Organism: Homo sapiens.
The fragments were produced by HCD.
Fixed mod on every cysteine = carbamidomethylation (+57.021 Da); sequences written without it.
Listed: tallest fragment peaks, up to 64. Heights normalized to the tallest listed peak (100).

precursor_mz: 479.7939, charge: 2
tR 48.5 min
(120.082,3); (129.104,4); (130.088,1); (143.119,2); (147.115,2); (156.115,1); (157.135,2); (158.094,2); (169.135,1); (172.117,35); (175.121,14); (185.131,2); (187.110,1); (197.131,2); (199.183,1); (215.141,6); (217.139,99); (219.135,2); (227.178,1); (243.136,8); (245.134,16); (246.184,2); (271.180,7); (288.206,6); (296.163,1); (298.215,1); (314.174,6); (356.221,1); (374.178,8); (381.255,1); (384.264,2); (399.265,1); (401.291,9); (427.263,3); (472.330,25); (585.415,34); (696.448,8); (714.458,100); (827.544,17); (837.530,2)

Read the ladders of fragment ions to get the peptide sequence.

The neutral mass is 957.573 Da for the 2+ precursor at m/z 479.7939.

Series: y; read from: C-terminus; start: water plus a proton (19.018):
y1 175.121: +156.103 = R
y2 288.206: +113.085 = L/I
y3 401.291: +113.085 = L/I
y4 472.330: +71.039 = A
y5 585.415: +113.085 = L/I
y6 714.458: +129.043 = E
y7 827.544: +113.086 = L/I
From: last y ion; to: whole peptide (MH+); difference: 131.04 = M

b ladder from the N-terminus, baseline proton = 1.007:
b2 245.134: +244.127 = tentatively F + P, or L/I + M, order unknown
b3 374.178: +129.044 = E

For the matched peptide, MIELAILR, the calculated mass is 957.568 Da. The mass differences alone cannot distinguish L from I.

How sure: very high
Identified fragments: int LA-CO at 157.135 | y1-NH3 at 158.094 | y1 at 175.121 | int LA at 185.131 | int IL-CO at 199.183 | int IE-CO at 215.141 | a2 at 217.139 | int IL at 227.178 | int IE at 243.136 | b2 at 245.134 | y2-NH3 at 271.180 | y2 at 288.206 | int ELA-H2O at 296.163 | int LAI at 298.215 | int ELA at 314.174 | int IEL at 356.221 | b3 at 374.178 | y3-NH3 at 384.264 | y3 at 401.291 | int IELA at 427.263 | y4 at 472.330 | y5 at 585.415 | y6-H2O at 696.448 | y6 at 714.458 | y7 at 827.544